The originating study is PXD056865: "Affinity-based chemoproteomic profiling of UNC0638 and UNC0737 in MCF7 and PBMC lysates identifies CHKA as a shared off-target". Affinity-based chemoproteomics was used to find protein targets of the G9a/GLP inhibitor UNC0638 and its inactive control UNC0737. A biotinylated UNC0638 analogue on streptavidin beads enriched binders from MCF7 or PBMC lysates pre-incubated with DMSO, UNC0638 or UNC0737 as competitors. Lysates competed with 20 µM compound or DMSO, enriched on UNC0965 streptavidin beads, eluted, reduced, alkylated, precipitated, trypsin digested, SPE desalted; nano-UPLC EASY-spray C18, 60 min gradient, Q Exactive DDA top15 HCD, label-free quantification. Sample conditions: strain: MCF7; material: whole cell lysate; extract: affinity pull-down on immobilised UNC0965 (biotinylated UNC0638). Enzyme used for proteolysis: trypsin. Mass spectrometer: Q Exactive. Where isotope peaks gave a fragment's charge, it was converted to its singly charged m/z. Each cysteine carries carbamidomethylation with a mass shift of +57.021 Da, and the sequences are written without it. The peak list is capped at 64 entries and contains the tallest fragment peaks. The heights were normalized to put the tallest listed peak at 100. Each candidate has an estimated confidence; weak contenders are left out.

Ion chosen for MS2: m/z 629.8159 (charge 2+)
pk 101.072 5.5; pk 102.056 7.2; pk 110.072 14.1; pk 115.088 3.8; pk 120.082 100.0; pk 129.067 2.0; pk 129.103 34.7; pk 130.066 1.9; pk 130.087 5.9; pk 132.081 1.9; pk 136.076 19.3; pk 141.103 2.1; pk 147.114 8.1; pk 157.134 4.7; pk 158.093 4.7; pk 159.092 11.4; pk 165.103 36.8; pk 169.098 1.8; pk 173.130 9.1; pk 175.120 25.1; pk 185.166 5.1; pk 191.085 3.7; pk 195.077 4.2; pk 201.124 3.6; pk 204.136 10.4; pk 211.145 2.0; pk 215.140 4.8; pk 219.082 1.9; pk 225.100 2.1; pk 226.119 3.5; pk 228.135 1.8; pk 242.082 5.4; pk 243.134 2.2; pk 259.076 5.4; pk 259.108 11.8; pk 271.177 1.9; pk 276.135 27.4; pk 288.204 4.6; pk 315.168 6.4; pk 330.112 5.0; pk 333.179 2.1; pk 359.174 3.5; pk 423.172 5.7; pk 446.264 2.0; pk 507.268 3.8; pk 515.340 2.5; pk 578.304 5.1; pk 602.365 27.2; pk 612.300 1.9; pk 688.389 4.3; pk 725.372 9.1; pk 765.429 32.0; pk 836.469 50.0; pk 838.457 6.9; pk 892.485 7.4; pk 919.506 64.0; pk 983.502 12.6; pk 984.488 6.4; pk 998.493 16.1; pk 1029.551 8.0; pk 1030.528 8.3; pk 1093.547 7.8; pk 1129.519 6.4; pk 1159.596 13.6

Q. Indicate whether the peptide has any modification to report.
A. Yes; oxidation on M3.

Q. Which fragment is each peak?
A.
ion	m/z
y1	175.120
y2	288.204
y5	602.365
y6	765.429
y7	836.469
y8	983.502
b2	276.135
b3	423.172
y1-NH3	158.093
y2-NH3	271.177
y8-CH4SO	919.506
y9-H2O	1093.547
b2-NH3	259.108
b3-CH4SO	359.174
int. M[Oxidation]A-CO	191.085
int. M[Oxidation]A	219.082
int. NL	228.135
int. SNL	315.168
immonium Q	101.072
immonium F	120.082
immonium Y	136.076

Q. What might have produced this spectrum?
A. FQM[Oxidation]AYSNLLR
Confidence in the match: 99%
Other possibilities: none

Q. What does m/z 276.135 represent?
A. m/z 276.135, ion b2, the first 2 residues (FQ), charge 1+.

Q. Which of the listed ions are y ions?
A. y1, y2, y5, y6, y7 and y8.

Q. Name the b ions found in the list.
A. b2 and b3.